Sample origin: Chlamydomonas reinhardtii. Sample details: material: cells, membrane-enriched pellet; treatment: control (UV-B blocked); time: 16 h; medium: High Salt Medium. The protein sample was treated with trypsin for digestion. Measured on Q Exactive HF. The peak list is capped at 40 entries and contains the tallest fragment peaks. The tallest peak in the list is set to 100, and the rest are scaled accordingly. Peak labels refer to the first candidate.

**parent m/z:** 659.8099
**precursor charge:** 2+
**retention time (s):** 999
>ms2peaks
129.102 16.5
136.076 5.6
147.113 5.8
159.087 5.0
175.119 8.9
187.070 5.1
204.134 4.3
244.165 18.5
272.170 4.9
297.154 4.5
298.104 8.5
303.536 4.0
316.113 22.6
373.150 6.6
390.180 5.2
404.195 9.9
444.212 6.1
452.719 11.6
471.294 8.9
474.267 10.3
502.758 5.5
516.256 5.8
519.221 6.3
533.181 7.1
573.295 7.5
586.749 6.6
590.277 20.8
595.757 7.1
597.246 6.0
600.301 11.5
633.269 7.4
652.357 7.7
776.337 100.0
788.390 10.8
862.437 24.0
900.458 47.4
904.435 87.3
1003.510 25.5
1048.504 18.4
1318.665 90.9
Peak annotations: 147.113: y1, 244.165: y2, 404.195: y3, 590.277: y4, 776.337: y6, 904.435: y7, 452.719: y7++, 1003.510: y8, 187.070: b2, 316.113: b3, 600.301: b6, 586.749: b10++, 129.102: y1-H2O, 444.212: y7-NH3++, 298.104: b3-H2O, 373.150: internal GEW, 533.181: internal GEWC(cam)
Proposed peptide: (fo)-TGEVKGEWC(cam)PK (confidence 85%); else something else (confidence 15%)
Mods: formylation on the N-terminus and carbamidomethylation on C9 | Monoisotopic mass: 1317.6023 Da | Matched intensity: 55% | Backbone bonds with an ion: 9 of 10 | From protein: Uncharacterized protein (CHLRE_02g093650v5, A8I9I9) | Residues: 102-112 | Order not shown by the fragments: T1-G2